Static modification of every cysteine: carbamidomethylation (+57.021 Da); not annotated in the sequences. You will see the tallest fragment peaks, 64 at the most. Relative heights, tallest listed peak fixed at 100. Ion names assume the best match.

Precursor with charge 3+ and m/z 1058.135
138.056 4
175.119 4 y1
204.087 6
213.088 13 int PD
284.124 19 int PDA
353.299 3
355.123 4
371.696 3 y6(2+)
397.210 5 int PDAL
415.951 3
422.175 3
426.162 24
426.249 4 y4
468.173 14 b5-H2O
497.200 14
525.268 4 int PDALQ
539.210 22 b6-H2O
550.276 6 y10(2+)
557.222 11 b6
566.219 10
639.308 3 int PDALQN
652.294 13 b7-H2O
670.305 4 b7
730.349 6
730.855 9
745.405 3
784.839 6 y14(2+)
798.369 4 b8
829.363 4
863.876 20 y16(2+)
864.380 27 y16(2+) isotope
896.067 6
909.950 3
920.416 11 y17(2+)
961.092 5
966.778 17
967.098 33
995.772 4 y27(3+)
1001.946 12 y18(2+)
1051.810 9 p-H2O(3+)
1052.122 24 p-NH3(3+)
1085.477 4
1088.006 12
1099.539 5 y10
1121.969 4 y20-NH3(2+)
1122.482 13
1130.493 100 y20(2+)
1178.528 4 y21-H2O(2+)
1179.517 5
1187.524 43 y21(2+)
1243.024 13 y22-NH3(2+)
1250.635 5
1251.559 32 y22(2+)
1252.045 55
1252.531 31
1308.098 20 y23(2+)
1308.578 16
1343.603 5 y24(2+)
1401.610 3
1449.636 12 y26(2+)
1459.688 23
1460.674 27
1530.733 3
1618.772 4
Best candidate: EGSPDALQNPCYIGTHGCDTNAACRPGPR picked at isotope +1
Assignment confidence: 0.90
Modifications: only the fixed ones | Calculated mass: 3170.3716 Da | Bond coverage: 15 of 28 | Protein match: Nidogen-1 (NID1, P14543) | Protein's organism: Homo sapiens | Neutral mass: 3171.383 Da (M+1 peak) | Residues whose order the peaks leave open: E1-G2, P4-D5, P10-C11, G14-T15, H16-D19, T20-A23, C24-R25, P26-P28

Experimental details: The sample material stems from Homo sapiens. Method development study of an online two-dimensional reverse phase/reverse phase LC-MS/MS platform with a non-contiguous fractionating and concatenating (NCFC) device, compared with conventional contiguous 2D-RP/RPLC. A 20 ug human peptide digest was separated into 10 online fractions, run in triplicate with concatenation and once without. Experimental condition: fraction: 10. Protein digestion was performed with trypsin. Fragmented by HCD.